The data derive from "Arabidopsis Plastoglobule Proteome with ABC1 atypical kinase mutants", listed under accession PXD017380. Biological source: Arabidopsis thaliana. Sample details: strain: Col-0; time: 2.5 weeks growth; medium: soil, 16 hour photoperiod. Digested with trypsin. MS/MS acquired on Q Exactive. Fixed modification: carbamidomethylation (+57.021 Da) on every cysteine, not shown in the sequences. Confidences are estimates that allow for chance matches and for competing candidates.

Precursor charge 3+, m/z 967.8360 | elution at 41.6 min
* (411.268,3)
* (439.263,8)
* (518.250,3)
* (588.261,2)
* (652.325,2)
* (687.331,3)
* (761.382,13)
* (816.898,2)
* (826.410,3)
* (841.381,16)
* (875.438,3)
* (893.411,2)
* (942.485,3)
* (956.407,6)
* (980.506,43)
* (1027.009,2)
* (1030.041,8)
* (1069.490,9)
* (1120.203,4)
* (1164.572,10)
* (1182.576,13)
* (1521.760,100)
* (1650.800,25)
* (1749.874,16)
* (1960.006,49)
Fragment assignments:
mz,ion
841.381,y7
956.407,y8 +D
1069.490,y9 +L
1182.576,y10 +L
1521.760,y13 +PEI
761.382,y13 2+
1650.800,y14 +E
1749.874,y15 +V
875.438,y15 2+
1960.006,y17 +PI
980.506,y17 2+
1030.041,y18 2+ +V
942.485,b10
1164.572,y10-H2O
816.898,y14-H2O 2+
Likeliest peptide: AAISQDSGLVPIVEPEILLDGEHDIDR
Probability: 90%
Elemental formula: C126H205N33O45
Precursor mass error: +3.3 ppm
Share of listed intensity explained: 91%
Neutral mass: 2900.486 Da
Peptide ends: one end was not made by the enzyme